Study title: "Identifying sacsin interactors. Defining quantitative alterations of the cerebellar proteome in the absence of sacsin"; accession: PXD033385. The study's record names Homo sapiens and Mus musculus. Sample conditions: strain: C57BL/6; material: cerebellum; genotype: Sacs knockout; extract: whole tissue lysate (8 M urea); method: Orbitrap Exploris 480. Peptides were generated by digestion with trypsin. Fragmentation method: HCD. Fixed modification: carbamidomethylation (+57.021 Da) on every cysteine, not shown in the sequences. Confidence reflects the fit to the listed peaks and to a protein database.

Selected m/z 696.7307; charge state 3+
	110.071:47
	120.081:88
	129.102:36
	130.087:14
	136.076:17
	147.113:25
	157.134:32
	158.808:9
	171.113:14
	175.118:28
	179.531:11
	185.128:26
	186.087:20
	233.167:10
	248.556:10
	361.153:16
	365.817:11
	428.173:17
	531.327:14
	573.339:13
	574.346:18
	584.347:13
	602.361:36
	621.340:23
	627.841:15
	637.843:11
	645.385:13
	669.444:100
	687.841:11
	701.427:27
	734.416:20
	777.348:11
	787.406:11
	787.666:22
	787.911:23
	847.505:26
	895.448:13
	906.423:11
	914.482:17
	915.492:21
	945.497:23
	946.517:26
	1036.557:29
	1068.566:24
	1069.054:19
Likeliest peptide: IHQIELIPSDQLVAVISGR (confidence 0.90)
Modifications: none
Formula: C93H158N26O28
Theoretical neutral mass: 2087.1739 Da
Share of listed intensity explained: 24%
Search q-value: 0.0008
Taxon: Mus musculus
Measured neutral mass: 2087.170 Da
Order not shown by the fragments: I1-E5, P8-Q11, V15-G18
Fragment ions:
110.07	immonium H
175.12	y1
531.33	y5
584.35	y6-H2O
602.36	y6
621.34	b5
637.84	b11++
701.43	y7
734.42	b6
847.51	b7